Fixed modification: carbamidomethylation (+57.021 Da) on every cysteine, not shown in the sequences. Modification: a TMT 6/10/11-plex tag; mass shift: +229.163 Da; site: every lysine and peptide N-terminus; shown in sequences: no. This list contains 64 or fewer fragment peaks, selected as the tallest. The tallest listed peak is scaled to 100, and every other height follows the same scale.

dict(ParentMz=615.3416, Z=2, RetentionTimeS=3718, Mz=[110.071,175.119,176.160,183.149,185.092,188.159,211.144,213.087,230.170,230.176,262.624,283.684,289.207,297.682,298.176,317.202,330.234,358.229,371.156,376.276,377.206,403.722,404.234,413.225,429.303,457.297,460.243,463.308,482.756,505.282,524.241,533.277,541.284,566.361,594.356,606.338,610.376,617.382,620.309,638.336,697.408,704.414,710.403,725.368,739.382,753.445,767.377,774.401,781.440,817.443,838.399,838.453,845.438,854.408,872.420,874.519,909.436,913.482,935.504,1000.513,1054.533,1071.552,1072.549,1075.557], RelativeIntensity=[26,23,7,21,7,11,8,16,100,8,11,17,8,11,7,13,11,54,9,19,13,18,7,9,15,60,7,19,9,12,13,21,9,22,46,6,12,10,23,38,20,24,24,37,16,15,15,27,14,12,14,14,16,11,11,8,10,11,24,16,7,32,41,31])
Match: SSESFSK
How sure: confident
Calculated monoisotopic mass: 1228.6705 Da; Precursor mass error: -1.5 ppm; Bond coverage: 6 of 6; Precursor neutral mass: 1228.669 Da; Stretches of unproven order: none
Identified fragments:
ion	m/z
cleaved tag	230.170
b4	620.309
b3	533.277
y4	697.408
y2	463.308
y1	376.276
a5	739.382
b5	767.377
b1	317.202
y3	610.376
a3	505.282
y6	913.482
b6	854.408
a1	289.207
b2	404.234
parent-H2O^2	606.338
Likely also present: M[Oxidation]M[Oxidation]LSGGAPLSPQTHR, charge 3, m/z 615.32; its peaks: y1 175.119, y3 413.225, b2 524.241, y4 541.284, y5 638.336, y6 725.368, b6 838.399, y7 838.453, b7 909.436, y8 935.504

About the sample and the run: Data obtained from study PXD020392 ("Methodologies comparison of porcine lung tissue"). In terms of species, the sample is from Sus scrofa domesticus. Sample conditions: material: lung tissue; tmt mix: control and hydrogen sulfide inhalation lung samples; fraction: fraction 4. Enzymatic digestion was performed using trypsin. MS2 spectra: HCD, acquired on Orbitrap Fusion Lumos.